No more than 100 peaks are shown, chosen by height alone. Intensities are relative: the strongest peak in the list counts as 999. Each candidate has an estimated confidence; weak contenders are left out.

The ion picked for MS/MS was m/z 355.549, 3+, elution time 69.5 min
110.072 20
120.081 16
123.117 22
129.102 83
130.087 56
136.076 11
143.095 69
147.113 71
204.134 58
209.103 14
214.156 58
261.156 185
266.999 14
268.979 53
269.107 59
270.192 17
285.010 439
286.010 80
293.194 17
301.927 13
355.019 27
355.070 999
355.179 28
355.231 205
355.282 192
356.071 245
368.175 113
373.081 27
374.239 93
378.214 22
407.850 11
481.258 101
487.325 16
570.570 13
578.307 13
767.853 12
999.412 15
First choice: MHVLPLIGGK [0.99]
Modifications: none
Chemical formula: C49H85N13O11S
Theoretical neutral mass: 1063.6212 Da
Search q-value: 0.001
Source protein: PH domain leucine-rich repeat-containing protein phosphatase 1 (Phlpp1, Q8CHE4)
Protein positions: 538-547
Measured neutral mass: 1063.625 Da
Stretches of unproven order: M1-H2
Peak identities: imm H 110.072 | y1-18 129.102 | y1-17 130.087 | y1 147.113 | y2 204.134 | y3 261.156 | b2 269.107 | b3 368.175 | y4 374.239 | b4 481.258 | y5 487.325 | b5 578.307

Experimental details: Species of origin: Mus musculus. Sample details: strain: C57BL/10J; extract: SDS lysate, MED FASP LysC and trypsin digest. Digest: trypsin. Fragment spectra were generated by HCD and measured on Q Exactive HF.